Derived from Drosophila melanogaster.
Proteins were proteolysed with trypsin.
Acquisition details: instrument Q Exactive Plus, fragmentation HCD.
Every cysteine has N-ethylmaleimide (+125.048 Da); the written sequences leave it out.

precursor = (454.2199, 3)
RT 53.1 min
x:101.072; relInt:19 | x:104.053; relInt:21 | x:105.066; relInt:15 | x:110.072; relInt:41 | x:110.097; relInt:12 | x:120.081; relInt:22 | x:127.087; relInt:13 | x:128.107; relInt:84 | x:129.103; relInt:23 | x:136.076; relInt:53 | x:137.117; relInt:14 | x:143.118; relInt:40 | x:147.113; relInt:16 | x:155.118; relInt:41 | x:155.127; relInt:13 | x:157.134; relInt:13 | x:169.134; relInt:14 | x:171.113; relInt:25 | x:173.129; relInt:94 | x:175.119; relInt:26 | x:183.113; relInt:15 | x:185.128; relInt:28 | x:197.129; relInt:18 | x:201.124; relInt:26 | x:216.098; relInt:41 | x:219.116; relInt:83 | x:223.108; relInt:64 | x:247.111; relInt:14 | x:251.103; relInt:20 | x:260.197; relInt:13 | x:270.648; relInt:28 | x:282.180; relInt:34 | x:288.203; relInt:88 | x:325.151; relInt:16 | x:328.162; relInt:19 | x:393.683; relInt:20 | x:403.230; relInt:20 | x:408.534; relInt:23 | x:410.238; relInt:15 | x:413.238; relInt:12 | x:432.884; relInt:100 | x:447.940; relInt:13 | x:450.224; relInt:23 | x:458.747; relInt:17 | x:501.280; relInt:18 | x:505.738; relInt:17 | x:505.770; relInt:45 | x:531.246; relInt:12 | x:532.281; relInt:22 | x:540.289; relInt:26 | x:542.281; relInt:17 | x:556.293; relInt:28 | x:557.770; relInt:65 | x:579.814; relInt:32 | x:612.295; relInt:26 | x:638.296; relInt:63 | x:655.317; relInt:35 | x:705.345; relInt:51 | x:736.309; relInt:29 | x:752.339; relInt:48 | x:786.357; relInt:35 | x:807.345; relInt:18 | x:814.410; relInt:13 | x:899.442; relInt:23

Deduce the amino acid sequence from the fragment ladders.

Given a precursor m/z of 454.2199 and a charge of 3+, the neutral mass equals 1359.638 Da.

In the y series, reading runs from the C-terminus and begins at water plus a proton (19.018):
y1 175.119: +156.101 = R
y2 288.203: +113.084 = L/I
y3 403.230: +115.027 = D
y4 540.289: +137.059 = H
y5 655.317: +115.028 = D
y6 786.357: +131.040 = M
y7 899.442: +113.085 = L/I
Step from the final y ion to the whole peptide (MH+): 461.20 = a stretch of undetermined residues

Putting the steps together: <461.20>LMDHDLR. This is not a full sequence. I and L are not distinguished.

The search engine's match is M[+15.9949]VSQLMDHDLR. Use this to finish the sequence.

M[+15.9949]VSQ weighs 461.194, for the gap of 461.20.
The peptide's calculated mass is 1359.628 Da.

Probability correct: 0.99
Identified fragments: 175.119 [y1], 288.203 [y2], 403.230 [y3], 540.289 [y4], 270.648 [y4 2+], 655.317 [y5], 328.162 [y5 2+], 786.357 [y6], 393.683 [y6 2+], 899.442 [y7], 450.224 [y7 2+], 557.770 [y9 2+], 247.111 [b2], 638.296 [y5-NH3], 505.738 [y8-NH3 2+], 183.113 [b2-CH4SO], 219.116 [a2], 432.884 [parent-CH4SO 3+], 101.072 [imm. Q], 104.053 [imm. M], 110.072 [imm. H]